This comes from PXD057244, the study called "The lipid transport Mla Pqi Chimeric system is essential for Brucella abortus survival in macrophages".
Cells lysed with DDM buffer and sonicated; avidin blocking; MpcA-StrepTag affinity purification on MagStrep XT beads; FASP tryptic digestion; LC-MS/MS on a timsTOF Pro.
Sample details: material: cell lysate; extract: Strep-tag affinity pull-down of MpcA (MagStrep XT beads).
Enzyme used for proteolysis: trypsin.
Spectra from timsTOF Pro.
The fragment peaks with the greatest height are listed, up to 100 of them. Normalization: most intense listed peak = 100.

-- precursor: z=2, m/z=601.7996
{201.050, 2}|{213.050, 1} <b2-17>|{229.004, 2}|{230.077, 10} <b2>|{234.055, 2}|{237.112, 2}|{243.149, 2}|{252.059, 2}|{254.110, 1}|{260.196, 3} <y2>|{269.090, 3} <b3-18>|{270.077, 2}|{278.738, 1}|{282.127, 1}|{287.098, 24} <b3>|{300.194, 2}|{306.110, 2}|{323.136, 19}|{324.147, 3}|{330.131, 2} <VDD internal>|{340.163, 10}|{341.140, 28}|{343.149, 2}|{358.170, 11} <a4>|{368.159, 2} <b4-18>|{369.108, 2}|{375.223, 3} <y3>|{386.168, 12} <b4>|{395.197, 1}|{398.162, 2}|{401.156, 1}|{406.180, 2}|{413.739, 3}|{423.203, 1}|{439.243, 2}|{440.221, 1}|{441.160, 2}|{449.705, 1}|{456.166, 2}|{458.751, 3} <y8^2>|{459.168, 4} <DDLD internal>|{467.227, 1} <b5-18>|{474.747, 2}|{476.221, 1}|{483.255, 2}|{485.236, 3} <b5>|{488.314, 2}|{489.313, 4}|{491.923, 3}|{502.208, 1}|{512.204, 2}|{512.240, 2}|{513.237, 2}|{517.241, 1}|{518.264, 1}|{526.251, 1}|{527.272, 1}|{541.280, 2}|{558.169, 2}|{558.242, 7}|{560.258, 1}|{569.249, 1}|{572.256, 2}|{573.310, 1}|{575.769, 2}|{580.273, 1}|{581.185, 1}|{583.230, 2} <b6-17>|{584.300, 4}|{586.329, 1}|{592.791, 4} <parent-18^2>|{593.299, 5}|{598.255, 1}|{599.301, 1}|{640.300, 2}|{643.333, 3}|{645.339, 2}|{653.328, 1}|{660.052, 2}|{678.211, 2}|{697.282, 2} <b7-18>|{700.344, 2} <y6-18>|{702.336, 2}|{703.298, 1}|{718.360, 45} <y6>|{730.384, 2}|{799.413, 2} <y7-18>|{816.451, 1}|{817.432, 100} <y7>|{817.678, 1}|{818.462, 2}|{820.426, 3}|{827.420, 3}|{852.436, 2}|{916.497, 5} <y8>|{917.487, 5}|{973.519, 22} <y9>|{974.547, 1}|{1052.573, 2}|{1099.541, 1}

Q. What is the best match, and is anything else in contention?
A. DNGVVDDLDLK (high)

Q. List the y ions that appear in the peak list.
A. y2, y3, y6, y7, y8 and y9.

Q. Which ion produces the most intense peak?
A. That peak, m/z 817.432, is y7: the last 7 residues (VDDLDLK), charge 1+.